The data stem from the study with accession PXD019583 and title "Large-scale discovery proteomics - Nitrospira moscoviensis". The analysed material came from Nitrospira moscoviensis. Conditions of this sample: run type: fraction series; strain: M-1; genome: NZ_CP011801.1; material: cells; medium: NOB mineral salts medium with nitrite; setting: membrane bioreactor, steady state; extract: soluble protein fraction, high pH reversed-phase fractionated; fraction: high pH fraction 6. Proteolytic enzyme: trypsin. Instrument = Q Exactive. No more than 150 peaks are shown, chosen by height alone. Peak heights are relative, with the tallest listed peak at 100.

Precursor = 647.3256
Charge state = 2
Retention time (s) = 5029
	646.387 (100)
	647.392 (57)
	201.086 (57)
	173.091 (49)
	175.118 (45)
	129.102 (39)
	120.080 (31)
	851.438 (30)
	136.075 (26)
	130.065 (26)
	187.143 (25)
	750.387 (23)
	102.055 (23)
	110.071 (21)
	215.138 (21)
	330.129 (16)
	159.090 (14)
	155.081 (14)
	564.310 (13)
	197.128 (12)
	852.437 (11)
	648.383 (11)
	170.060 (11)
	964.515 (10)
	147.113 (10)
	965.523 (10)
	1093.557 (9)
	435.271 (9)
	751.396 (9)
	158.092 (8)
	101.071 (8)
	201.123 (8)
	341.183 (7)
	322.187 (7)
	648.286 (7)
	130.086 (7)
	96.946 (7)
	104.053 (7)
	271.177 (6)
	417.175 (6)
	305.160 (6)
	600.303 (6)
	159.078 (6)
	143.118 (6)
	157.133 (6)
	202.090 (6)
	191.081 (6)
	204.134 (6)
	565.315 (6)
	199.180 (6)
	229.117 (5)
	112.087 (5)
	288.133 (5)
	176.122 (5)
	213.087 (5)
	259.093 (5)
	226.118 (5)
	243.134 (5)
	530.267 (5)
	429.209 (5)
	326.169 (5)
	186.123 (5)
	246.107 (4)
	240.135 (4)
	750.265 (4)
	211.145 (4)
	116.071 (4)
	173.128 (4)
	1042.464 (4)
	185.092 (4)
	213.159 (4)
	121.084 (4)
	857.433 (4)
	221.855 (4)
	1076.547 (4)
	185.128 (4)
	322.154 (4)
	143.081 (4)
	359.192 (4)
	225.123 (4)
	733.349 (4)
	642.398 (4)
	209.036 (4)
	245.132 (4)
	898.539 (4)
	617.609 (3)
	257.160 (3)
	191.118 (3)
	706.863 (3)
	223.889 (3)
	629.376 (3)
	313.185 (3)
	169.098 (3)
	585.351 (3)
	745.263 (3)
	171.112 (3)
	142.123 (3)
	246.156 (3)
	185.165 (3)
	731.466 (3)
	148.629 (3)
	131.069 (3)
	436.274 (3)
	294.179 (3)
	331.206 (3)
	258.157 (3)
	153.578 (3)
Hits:
  AEELTWEIFR (prob. 99%)
Modified residues: none
Mass error: -2.7 ppm
Share of listed intensity explained: 39%
Bond coverage: 8 of 9
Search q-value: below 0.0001
Source protein: Phosphomethylpyrimidine synthase (thiC, A0A0K2G9W3)
Residues: 310-319
Organism: Nitrospira moscoviensis
Precursor neutral mass: 1292.637 Da
Order taken from the database: A1-E2
Peak annotations: 102.055 imm. E, 112.087 imm. R-NH3, 120.080 imm. F, 121.084 imm. F 13C, 158.092 y1-NH3, 159.090 imm. W, 173.091 a2, 175.118 y1, 176.122 y1 13C, 201.086 b2, 202.090 b2 13C, 305.160 y2-NH3, 322.187 y2, 330.129 b3, 417.175 int. TWE, 429.209 int. WEI, 435.271 y3, 436.274 y3 13C, 564.310 y4, 565.315 y4 13C, 733.349 y5-NH3, 750.387 y5, 751.396 y5 13C, 851.438 y6, 852.437 y6 13C, 964.515 y7, 965.523 y7 13C, 1076.547 y8-NH3, 1093.557 y8